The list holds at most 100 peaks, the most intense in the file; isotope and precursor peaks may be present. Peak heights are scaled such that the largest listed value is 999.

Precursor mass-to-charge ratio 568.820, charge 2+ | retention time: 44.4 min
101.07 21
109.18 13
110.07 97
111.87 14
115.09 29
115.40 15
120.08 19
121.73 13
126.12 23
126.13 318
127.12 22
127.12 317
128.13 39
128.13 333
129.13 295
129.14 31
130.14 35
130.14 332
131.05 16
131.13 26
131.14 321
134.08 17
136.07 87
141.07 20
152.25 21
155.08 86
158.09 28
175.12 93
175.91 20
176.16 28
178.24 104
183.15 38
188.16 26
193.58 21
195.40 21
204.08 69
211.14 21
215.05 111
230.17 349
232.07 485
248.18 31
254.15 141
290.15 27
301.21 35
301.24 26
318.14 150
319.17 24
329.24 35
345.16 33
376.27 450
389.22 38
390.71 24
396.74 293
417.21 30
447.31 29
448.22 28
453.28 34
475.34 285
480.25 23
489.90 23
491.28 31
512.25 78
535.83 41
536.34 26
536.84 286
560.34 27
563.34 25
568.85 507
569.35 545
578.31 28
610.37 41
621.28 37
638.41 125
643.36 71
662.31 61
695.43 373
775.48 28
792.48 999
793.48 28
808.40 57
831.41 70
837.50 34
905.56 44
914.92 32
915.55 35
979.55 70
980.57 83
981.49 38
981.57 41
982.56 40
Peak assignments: 376.27 -> y1, 475.34 -> y2, 638.41 -> y3, 695.43 -> y4, 792.48 -> y5, 396.74 -> y5++, 905.56 -> y6, 453.28 -> y6++, 232.07 -> b2, 345.16 -> b3, 204.08 -> a2, 155.08 -> int PG, 183.15 -> int LP-CO, 211.14 -> int LP, 318.14 -> int PGY, 417.21 -> int PGYV, 136.07 -> imm(Y), 230.17 -> tag ion, 126.12 -> tag reporter, 126.13 -> tag reporter, 127.12 -> tag reporter, 127.12 -> tag reporter, 128.13 -> tag reporter, 128.13 -> tag reporter, 129.13 -> tag reporter, 129.14 -> tag reporter, 130.14 -> tag reporter, 130.14 -> tag reporter, 131.13 -> tag reporter, 131.14 -> tag reporter, 793.48 -> y5 M+1
Proposed peptide: AC(cam)LPGYVK(tmt)
Estimated probability: 0.99
PTMs: carbamidomethylation on C2 and a TMT 6/10/11-plex tag on K8; Molecular formula: C49[13C]4H86N11[15N]O13S; Calculated monoisotopic mass: 1135.6263 Da; Matched intensity: 63%; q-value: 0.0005; Protein match: EGF-like domain-containing protein (LRP2, A0ABI8A380); Position in protein: 2821-2828; Taxon: Felis catus; Observed mass: 1135.625 Da; Stretches of unproven order: A1-C2

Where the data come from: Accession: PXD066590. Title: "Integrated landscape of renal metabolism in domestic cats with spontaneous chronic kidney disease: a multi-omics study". This one is from Felis catus. Experimental condition: material: kidney cortex. The digestion used trypsin. The instrument used was Orbitrap Fusion Lumos.